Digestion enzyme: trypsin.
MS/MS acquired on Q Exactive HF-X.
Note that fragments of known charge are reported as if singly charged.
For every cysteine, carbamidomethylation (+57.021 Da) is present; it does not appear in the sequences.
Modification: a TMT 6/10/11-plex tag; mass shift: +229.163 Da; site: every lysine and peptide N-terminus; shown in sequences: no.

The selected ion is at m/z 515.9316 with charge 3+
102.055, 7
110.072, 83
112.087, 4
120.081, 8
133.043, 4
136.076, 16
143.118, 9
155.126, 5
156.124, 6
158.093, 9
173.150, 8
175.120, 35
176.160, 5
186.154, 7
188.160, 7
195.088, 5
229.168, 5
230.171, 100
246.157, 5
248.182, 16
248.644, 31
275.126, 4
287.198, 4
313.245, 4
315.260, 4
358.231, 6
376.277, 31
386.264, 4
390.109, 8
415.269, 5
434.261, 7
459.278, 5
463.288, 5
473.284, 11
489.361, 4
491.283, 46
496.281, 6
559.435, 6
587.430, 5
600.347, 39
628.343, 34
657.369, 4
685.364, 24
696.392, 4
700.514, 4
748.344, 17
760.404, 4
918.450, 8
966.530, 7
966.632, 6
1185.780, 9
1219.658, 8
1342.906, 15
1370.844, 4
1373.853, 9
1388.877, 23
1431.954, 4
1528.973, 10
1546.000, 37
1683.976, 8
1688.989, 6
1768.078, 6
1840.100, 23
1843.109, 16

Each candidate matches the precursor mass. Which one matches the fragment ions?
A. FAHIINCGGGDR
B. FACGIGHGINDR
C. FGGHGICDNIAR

The answer is FGGHGICDNIAR, option C. Number of matched b and y ions: 1 for A, 1 for B and 9 for C.

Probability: 99%
Labelled peaks:
| m/z | ion |
|---|---|
| 110.072 | immonium H |
| 112.087 | immonium R-NH3 |
| 120.081 | immonium F |
| 133.043 | immonium C(cam) |
| 158.093 | y1-NH3+ |
| 175.120 | y1+ |
| 230.171 | cleaved tag |
| 246.157 | y2+ |
| 390.109 | internal CDN |
| 434.261 | b2+ |
| 463.288 | a3+ |
| 473.284 | y4+ |
| 491.283 | b3+ |
| 600.347 | a4+ |
| 628.343 | b4+ |
| 657.369 | a5+ |
| 685.364 | b5+ |
| 748.344 | y6+ |
| 918.450 | y8+ |